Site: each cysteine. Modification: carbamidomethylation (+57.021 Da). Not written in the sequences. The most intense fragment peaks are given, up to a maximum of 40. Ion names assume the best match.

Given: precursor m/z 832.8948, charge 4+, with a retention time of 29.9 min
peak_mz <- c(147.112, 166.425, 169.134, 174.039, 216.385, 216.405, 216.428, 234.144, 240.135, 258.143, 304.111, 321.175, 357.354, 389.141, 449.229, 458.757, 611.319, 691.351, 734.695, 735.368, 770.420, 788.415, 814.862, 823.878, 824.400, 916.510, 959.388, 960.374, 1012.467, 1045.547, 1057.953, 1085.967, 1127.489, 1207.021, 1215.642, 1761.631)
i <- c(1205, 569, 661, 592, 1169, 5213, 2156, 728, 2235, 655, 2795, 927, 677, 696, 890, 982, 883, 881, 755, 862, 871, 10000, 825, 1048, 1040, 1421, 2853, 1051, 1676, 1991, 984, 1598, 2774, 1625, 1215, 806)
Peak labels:
y1: 147.112
y2: 234.144
internal EK-H2O: 240.135
internal EK: 258.143
y3: 321.175
y4: 449.229
y8^2+: 458.757
b5: 611.319
y6: 691.351
y19^3+: 734.695
y7: 788.415
b14^2+: 814.862
y8: 916.510
b16^2+: 959.388
b9: 1012.467
y9: 1045.547
b19^2+: 1085.967
b10: 1127.489
b21^2+: 1207.021
y11: 1215.642
Likeliest peptide: REPVEQTGDDERTDCEPVGLEKPIEQSSK, 99%
PTMs: only the fixed ones | Molecular formula: C136H222N40O55S | Calculated mass: 3327.5525 Da | Error: -0.7 ppm | Matched intensity: 63% | Bonds covered: 15 of 28 | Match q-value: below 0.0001 | Precursor neutral mass: 3327.550 Da | Residues the ladder does not order: R1-E5, Q6-D9, E11-D14, C15-E16, P17-V18, I24-E25

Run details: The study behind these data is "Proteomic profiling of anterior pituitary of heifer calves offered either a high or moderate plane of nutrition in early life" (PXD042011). Derived from Bos taurus. The peptides result from digestion with trypsin. Instrument used: Q Exactive HF. Fragmentation used: HCD.